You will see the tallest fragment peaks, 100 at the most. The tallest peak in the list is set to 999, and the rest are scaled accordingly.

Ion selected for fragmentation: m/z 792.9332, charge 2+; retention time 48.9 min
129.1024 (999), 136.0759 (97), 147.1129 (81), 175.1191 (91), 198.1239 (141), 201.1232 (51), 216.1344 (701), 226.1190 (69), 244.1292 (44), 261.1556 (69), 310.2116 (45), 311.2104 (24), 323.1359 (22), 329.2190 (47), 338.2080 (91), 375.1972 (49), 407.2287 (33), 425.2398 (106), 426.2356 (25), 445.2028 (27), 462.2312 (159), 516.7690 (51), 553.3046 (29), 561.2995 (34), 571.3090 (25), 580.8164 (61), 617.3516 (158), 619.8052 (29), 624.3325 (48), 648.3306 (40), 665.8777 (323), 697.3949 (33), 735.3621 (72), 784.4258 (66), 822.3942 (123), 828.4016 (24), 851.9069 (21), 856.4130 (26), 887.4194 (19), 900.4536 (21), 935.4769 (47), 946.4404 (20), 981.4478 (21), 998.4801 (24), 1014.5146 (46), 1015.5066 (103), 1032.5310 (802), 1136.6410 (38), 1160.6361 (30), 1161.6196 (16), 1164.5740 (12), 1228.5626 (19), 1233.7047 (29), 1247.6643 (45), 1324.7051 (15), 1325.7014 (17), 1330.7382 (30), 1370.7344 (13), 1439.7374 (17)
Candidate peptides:
- (pyro)-QLISKPLSSSVSNNK | 0.99
Modified residues: cyclisation to pyroglutamate on the N-terminus
Elemental formula: C68H117N19O24
Mass error: -0.0 ppm
Taxon: Mus musculus
Order not shown by the fragments: Q1-I3
Peak assignments: 147.1129 = y1, 261.1556 = y2, 375.1972 = y3, 462.2312 = y4, 561.2995 = y5, 648.3306 = y6, 735.3621 = y7, 822.3942 = y8, 935.4769 = y9, 1032.5310 = y10, 516.7690 = y10 2+, 1160.6361 = y11, 580.8164 = y11 2+, 1247.6643 = y12, 624.3325 = y12 2+, 338.2080 = b3, 425.2398 = b4, 1324.7051 = b13, 129.1024 = y1-H2O, 244.1292 = y2-NH3, 445.2028 = y4-NH3, 1014.5146 = y10-H2O, 1015.5066 = y10-NH3, 407.2287 = b4-H2O, 310.2116 = a3, 784.4258 = precursor-NH3 2+, 198.1239 = internal SK-H2O, 201.1232 = internal IS, 216.1344 = internal SK, 329.2190 = internal ISK, 571.3090 = internal PLSSSV, 1325.7014 = b13 isotope

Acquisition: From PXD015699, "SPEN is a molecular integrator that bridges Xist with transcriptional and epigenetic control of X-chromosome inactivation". Sampled organism(s): Mus musculus. Digest: trypsin. Fragment spectra were generated by HCD and measured on Q Exactive HF-X.